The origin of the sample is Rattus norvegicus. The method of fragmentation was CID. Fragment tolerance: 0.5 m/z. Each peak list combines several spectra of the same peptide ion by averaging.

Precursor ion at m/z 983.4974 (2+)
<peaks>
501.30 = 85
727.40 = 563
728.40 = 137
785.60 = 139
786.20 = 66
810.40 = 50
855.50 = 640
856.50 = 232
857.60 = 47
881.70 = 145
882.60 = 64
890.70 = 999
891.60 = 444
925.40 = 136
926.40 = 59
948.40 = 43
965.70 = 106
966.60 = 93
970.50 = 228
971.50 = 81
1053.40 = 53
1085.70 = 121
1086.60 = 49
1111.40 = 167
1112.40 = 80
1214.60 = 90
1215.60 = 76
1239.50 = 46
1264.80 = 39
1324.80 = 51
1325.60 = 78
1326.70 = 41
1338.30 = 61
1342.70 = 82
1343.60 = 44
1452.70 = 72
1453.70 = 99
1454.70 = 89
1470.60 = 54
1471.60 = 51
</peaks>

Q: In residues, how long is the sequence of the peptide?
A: 18 residues.

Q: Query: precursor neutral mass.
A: Neutral mass = 2 × (m/z − 1.00728) = 1964.980 Da.

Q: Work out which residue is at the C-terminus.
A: R = arginine.

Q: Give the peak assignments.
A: y5 at 501.30; y7 +PE at 727.40; y8 +K at 855.50; y9 +D at 970.50; y10 +D at 1085.70; y11 +E at 1214.60; y12 +Q at 1342.70; y13 +Q at 1470.60; y14(2+) +V at 785.60; y16(2+) +PL at 890.70; b10 at 1111.40; b11 +K at 1239.50; y12-17 at 1325.60; y13-18 at 1452.70; y13-17 at 1453.70; y16-18(2+) at 881.70; y7 M+1 at 728.40; y8 M+1 at 856.50; y9 M+1 at 971.50; y10 M+1 at 1086.60; b10 M+1 at 1112.40; y11 M+1 at 1215.60; y12-17 M+1 at 1326.70; y12 M+1 at 1343.60; y13-17 M+1 at 1454.70; y13 M+1 at 1471.60

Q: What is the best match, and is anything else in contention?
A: GEPLVQQEDDKPEALAAR (very strong, 99%)

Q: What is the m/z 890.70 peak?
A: The peak at m/z 890.70 is the ion y16(2+), which here means the last 16 residues (PLVQQEDDKPEALAAR), charge 2+.